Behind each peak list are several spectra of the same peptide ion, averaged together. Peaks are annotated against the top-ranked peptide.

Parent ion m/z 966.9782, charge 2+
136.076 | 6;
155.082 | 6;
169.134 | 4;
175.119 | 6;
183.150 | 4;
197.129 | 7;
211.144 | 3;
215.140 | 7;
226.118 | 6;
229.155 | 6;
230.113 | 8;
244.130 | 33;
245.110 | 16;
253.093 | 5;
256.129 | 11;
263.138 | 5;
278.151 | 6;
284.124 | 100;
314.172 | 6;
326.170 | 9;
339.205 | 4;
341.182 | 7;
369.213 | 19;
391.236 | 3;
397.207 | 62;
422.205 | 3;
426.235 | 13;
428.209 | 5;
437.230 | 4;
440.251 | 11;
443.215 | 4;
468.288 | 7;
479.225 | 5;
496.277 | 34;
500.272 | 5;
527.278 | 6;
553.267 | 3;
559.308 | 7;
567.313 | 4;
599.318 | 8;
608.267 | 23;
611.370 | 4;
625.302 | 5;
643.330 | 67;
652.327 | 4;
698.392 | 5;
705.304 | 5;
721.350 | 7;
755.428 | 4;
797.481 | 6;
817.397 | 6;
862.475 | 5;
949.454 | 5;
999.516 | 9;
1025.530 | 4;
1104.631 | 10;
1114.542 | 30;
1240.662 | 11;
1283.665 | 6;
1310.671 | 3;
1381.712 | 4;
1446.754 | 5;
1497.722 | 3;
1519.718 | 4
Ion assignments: 553.267 [y5]; 652.327 [y6 +V]; 862.475 [y8 +PL]; 1025.530 [y9 +Y]; 1310.671 [y12 +GID]; 1381.712 [y13 +A]; 817.397 [y15^2 +HD]; 437.230 [b3 +WLH]; 136.076 [immonium Y]
ID: WLHDAGIDYPLVEGGYK 0.90
Modifications: none
Calculated monoisotopic mass: 1931.9418 Da
Explained intensity: 6%
Bonds covered: 8 of 16
Order not fixed by the main ion series: W1-L2, G6-D8, P10-L11, E13-K17

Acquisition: This one is from Escherichia coli. Fragmentation was done with HCD.